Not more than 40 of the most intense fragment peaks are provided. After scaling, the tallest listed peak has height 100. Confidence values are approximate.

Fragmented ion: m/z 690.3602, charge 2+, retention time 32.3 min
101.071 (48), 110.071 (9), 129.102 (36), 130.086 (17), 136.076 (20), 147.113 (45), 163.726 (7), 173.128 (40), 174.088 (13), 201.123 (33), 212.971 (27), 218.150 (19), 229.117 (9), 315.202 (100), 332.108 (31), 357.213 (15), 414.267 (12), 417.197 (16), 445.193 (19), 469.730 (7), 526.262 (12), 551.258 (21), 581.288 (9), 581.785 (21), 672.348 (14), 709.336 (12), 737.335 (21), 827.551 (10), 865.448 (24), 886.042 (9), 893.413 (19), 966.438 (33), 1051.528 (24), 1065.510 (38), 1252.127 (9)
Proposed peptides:
1. SLQWGHQEVPAK, probability 99%
Mods: none; Formula: C62H94N18O18; Calculated monoisotopic mass: 1378.6993 Da; Mass error: +4.7 ppm; Matched intensity: 68%; Cleavages seen: 8 of 11; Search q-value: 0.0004; Order not shown by the fragments: S1-L2, G5-H6, Q7-E8
Fragment matches: 315.20 [y3], 101.07 [Imm-Q], 147.11 [y1], 173.13 [a2], 1065.51 [b9], 129.10 [y1-H2O], 966.44 [b8], 201.12 [b2], 865.45 [y8], 1051.53 [y9], 581.79 [b10++], 218.15 [y2], 130.09 [y1-NH3], 414.27 [y4], 526.26 [y9++], 709.34 [b6], 229.12 [internal EV], 581.29 [y10-H2O++], 110.07 [Imm-H]

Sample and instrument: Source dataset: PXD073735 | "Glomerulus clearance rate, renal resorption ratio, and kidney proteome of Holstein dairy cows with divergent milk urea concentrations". The sample is from Bos taurus. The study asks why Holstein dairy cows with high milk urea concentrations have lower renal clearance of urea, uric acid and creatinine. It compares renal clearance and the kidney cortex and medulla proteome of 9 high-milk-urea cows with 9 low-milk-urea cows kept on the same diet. Sample details: strain: German Holstein; material: kidney cortex and medulla; medium: total mixed ration, 15% crude protein. Peptides were generated by digestion with trypsin. Analysis was carried out on Q Exactive HF.